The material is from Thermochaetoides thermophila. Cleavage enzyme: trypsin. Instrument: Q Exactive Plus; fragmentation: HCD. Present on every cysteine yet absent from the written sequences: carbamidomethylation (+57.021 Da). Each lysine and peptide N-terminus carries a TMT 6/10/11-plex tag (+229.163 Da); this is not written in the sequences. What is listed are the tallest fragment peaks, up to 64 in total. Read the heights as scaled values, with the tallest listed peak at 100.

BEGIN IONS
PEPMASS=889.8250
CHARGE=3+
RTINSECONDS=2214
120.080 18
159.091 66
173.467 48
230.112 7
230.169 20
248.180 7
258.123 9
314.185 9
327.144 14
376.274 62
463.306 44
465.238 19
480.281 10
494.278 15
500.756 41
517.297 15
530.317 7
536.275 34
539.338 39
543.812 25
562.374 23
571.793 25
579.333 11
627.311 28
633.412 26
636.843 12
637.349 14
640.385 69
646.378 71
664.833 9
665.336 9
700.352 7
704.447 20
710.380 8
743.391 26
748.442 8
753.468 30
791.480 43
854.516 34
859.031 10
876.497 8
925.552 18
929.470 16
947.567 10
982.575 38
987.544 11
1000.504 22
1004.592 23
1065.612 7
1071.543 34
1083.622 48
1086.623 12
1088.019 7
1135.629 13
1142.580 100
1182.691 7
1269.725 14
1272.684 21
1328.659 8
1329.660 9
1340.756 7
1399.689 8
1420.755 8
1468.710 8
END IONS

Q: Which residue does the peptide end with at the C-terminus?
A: Lysine [K].

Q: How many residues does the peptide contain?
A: It contains 22 residues.

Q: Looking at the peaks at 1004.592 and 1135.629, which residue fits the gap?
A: The difference is 131.037, which corresponds to methionine (M), residue mass 131.040.

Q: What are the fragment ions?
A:
y1 376.274
y2 463.306
y3 562.374
y4 633.412
y5 704.447
y6 791.480
y8 947.567
y9 1004.592
y10 1135.629
b4 646.378
b7 987.544
b8 1086.623
b10 1272.684
SAA internal 230.112
PPFVAD internal 627.311
imm(F) 120.080
tag ion 230.169

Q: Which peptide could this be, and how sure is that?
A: VLGM(+15.99)PPFVADFLMGGVSAAVSK, 99%

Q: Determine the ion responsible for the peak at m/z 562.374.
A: The peak at m/z 562.374 is the ion y3, which here means the last 3 residues (VSK), charge 1+.